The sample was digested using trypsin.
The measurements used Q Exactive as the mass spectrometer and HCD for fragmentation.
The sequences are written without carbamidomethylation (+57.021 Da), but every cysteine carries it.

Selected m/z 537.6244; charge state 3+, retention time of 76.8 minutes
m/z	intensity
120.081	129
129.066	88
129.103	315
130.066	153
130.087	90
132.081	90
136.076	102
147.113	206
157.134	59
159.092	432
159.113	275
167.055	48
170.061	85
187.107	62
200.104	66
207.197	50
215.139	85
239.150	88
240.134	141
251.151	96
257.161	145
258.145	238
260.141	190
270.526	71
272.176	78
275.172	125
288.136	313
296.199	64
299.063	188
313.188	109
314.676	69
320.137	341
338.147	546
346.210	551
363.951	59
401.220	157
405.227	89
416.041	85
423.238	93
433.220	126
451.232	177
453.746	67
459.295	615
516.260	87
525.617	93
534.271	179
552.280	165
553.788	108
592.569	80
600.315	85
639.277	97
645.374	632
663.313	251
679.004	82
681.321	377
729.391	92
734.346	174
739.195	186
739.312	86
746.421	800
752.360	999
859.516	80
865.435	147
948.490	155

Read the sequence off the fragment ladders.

Precursor at m/z 537.6244 and 3+, hence neutral mass 1609.851 Da.

y series from the C-terminal end, starting value H2O + H+ (19.018):
y1 147.113: +128.095 = K
y2 275.172: +128.059 = Q
y3 346.210: +71.038 = A
y4 459.295: +113.085 = L/I
y5 645.374: +186.079 = W
y6 746.421: +101.047 = T
y7 859.516: +113.095 = L/I
The last y ion falls 751.34 short of MH+, which corresponds to a gap that this step does not resolve

b ladder as read from the N-terminus, with a proton (1.007) as the base:
b ion 338.147: +337.140 = a gap that this step does not resolve
b ion 451.232: +113.085 = L/I
b ion 552.280: +101.048 = T
b ion 681.321: +129.041 = E
b ion 752.360: +71.039 = A
b ion 865.435: +113.075 = L/I

Result: <gap 337.140>LTEALTWLAQK, incomplete where a mass is shown. L stands for leucine or isoleucine, which have the same mass.

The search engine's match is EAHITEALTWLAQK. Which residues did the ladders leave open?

Gap 337.140 -> EAH (337.139)
Calculated mass 1609.846 Da; observed 1609.851 Da.

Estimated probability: 0.99
Ion assignments:
- 752.360: b7
- 746.421: y6
- 645.374: y5
- 459.295: y4
- 346.210: y3
- 338.147: b3
- 159.092: imm. W
- 681.321: b6
- 320.137: b3-H2O
- 129.103: y1-H2O
- 288.136: internal TW
- 663.313: b6-H2O
- 258.145: y2-NH3
- 147.113: y1
- 260.141: internal TW-CO
- 534.271: b5-H2O
- 451.232: b4
- 734.346: b7-H2O
- 552.280: b5
- 401.220: internal LTW
- 948.490: b9-H2O
- 865.435: b8
- 257.161: y2-H2O
- 433.220: b8^2
- 275.172: y2
- 313.188: internal LAQ
- 251.151: internal HI
- 423.238: a4
- 729.391: y6-NH3
- 130.087: y1-NH3
- 215.139: internal IT
- 859.516: y7
- 314.676: y5-NH3^2
- 200.104: internal AQ